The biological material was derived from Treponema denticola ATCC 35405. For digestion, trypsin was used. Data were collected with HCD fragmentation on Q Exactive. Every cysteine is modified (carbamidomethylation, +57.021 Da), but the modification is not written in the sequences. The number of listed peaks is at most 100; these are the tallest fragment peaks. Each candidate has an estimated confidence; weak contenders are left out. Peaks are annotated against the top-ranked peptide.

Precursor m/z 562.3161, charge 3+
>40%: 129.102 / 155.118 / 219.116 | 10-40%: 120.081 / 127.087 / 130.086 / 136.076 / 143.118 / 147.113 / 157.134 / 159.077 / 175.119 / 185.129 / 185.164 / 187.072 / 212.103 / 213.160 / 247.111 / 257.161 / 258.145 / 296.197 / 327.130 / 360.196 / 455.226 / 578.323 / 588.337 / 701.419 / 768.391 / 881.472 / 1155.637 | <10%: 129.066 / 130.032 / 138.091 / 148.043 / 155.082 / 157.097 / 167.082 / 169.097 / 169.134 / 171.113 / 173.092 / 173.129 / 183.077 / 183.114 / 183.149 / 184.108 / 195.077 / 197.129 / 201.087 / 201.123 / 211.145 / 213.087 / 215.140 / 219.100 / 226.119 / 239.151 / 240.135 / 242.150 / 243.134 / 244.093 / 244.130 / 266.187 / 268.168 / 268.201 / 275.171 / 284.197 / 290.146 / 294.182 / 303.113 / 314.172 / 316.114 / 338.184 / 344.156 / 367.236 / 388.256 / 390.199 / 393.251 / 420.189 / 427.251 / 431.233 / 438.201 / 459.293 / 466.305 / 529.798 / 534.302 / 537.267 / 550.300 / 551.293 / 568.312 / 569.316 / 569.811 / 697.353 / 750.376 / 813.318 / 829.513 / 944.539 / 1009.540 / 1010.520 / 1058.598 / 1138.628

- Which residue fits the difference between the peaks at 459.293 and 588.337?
  Difference 129.044, in line with glutamate (E) (residue mass 129.043).

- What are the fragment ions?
  129.102 = y1-H2O, 130.086 = y1-NH3, 138.091 = y2(2+), 147.113 = y1, 183.114 = b2-CH4SO, 219.116 = a2, 247.111 = b2, 257.161 = y2-H2O, 258.145 = y2-NH3, 268.168 = int AVP, 275.171 = y2, 284.197 = int VIA, 296.197 = b3-CH4SO, 314.172 = int LEA, 327.130 = int PND, 360.196 = b3, 367.236 = b4-CH4SO, 388.256 = y3, 431.233 = b4, 455.226 = int PNDK, 459.293 = y4, 466.305 = b5-CH4SO, 529.798 = y9(2+), 568.312 = int PNDKL, 569.316 = y10-H2O(2+), 569.811 = y10-NH3(2+), 578.323 = y10(2+), 588.337 = y5, 697.353 = int PNDKLE, 701.419 = y6, 829.513 = y7, 944.539 = y8, 1155.637 = y10

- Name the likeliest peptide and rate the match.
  {"M[Oxidation]VIAVPNDKLEALQK": 0.99}

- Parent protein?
  Phosphoribosylformylglycinamidine synthase subunit PurL (purL, Q73N76), residues 355 to 369.

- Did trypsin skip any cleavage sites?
  The count is 1, after K9.